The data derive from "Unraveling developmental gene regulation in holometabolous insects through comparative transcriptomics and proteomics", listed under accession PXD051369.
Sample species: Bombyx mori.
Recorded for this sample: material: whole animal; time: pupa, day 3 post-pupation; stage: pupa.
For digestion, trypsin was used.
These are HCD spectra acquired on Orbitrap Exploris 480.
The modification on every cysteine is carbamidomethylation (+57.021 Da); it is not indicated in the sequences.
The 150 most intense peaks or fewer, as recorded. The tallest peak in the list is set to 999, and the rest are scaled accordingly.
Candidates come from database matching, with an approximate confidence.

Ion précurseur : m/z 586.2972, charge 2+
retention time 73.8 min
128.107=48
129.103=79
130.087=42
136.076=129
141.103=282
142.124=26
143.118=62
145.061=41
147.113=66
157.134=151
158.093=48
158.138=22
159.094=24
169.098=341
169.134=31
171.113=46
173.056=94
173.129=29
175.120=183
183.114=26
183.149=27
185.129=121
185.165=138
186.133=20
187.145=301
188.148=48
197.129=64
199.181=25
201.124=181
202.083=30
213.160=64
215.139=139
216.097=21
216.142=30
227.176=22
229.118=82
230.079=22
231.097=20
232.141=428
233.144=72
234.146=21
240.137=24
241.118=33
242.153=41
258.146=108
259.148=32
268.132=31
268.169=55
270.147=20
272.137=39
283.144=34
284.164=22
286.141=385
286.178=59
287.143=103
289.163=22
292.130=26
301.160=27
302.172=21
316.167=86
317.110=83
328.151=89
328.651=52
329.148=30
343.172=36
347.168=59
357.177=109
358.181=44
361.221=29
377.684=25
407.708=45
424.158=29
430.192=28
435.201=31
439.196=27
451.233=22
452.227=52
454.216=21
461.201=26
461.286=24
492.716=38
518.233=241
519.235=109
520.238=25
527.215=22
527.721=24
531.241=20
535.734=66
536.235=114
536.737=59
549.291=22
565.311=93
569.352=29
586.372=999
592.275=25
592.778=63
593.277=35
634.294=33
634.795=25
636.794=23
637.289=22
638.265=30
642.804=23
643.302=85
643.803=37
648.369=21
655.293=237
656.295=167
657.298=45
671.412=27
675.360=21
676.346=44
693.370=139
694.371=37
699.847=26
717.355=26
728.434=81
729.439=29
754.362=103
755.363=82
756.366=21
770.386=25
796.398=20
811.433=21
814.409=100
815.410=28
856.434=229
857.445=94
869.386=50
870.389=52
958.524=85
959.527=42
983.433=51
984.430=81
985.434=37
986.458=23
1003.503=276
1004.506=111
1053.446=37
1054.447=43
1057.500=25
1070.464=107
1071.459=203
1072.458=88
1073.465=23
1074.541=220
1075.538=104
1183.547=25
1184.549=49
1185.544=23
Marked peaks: y1 = 175.12 | y2 = 289.16 | y3 = 452.23 | y4 = 565.31 | y5 = 693.37 | y6 = 856.43 | y7 = 1003.50 | y8 = 1074.54 | b2 = 169.10 | b3 = 316.17 | y1-NH3 = 158.09 | y2-NH3 = 272.14 | y3-NH3 = 435.20 | y5-NH3 = 676.35 | a2 = 141.10 | FYQ internal = 439.20 | imm Y = 136.08 | y5 M+1 = 694.37 | y7 M+1 = 1004.51 | y8 M+1 = 1075.54
Peptide call: PAFYQLYNR (almost certain)
Modified residues: none
Formula: C56H78N14O14
Theoretical neutral mass: 1170.5822 Da
Precursor mass error: -2.0 ppm
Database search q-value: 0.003
Stretches of unproven order: none